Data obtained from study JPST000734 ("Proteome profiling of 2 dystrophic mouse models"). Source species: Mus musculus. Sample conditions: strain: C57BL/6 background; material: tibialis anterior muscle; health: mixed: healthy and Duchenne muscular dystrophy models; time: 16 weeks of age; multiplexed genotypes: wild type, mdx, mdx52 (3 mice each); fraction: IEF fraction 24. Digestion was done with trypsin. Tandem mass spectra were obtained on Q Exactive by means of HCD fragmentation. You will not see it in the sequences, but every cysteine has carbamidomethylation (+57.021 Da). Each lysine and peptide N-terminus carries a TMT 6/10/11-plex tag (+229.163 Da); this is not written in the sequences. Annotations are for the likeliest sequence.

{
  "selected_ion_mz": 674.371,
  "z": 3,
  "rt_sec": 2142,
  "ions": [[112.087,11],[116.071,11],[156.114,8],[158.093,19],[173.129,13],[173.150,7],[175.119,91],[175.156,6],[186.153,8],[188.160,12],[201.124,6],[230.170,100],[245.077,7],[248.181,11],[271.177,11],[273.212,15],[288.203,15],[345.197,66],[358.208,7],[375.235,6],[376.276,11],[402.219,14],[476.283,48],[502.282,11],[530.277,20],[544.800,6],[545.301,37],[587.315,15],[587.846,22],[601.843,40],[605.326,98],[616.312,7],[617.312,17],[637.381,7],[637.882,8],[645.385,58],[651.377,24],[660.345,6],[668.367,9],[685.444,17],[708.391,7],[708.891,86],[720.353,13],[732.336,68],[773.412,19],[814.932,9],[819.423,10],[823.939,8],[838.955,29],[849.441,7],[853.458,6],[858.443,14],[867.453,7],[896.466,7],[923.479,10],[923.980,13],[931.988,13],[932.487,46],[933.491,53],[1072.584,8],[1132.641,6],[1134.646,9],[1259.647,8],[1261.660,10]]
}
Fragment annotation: 175.119 -> y1 +R | 288.203 -> y2 +I | 375.235 -> y3 +S | 476.283 -> y4 +T | 605.326 -> y5 +E | 720.353 -> y6 +D | 819.423 -> y7 +V | 645.385 -> y9²⁺ +KL | 838.955 -> y13²⁺ | 345.197 -> b1 +D | 402.219 -> b2 +G | 530.277 -> b3 +Q | 617.312 -> b4 +S | 732.336 -> b5 +D | 545.301 -> b6²⁺ +K | 601.843 -> b7²⁺ +L | 651.377 -> b8²⁺ +V | 708.891 -> b9²⁺ +D | 773.412 -> b10²⁺ +E | 823.939 -> b11²⁺ +T | 867.453 -> b12²⁺ +S | 158.093 -> y1-NH3 | 271.177 -> y2-NH3 | 358.208 -> y3-NH3 | 587.315 -> y5-H2O | 814.932 -> b11-H2O²⁺ | 858.443 -> b12-H2O²⁺ | 502.282 -> a3 | 668.367 -> parent-H2O³⁺ | 173.129 -> int SI-CO | 201.124 -> int SI | 245.077 -> int DE | 685.444 -> int DKLV | 112.087 -> immonium R-NH3 | 230.170 -> cleaved tag
What it could be:
#1 DGQSDKLVDETSIR [confident]
Calculated monoisotopic mass: 2020.0842 Da | Share of listed intensity explained: 75% | Bond coverage: 13 of 13 | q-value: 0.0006 | Protein's organism: Mus musculus | Neutral mass: 2020.091 Da